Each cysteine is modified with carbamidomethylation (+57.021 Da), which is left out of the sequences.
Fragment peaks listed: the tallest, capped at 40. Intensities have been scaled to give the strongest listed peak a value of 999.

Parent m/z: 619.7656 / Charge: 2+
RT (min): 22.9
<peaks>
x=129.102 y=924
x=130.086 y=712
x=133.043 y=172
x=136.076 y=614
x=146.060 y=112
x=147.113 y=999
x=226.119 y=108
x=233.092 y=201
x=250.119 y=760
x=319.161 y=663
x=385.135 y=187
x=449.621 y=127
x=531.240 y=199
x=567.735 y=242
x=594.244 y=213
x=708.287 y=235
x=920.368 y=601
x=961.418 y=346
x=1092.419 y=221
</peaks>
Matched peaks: 147.113 y(1) +K | 319.161 y(3) +GD | 531.240 y(5) +PD | 961.418 y(8) +CRN | 594.244 b(4) | 708.287 b(5) +N | 920.368 b(7) +PD | 1092.419 b(9) +GD | 129.102 y(1)-18 | 130.086 y(1)-17 | 250.119 a(2) | 385.135 internal-PDGD | 133.043 immonium C(cam) | 136.076 immonium Y
Proposed sequence: NYCRNPDGDK [99%]
Modified residues: only the fixed ones | Calculated monoisotopic mass: 1237.5146 Da | Precursor error: +1.7 ppm | Explained intensity: 90% | Backbone bonds with an ion: 5 of 9 | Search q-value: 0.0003 | Source protein: Plasminogen (PLG, A0A9L0SQ87) | Residues: 491-500 | Measured neutral mass: 1237.517 Da | Order taken from the database: N1-Y2, C3-R4, P6-D7, G8-D9

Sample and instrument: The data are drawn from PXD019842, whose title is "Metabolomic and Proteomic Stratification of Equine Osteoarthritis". Sampled organism(s): Equus caballus. The sample: material: synovial fluid; extract: ProteoMiner depleted. Peptides were produced with trypsin as the protease. These spectra were measured on Q Exactive.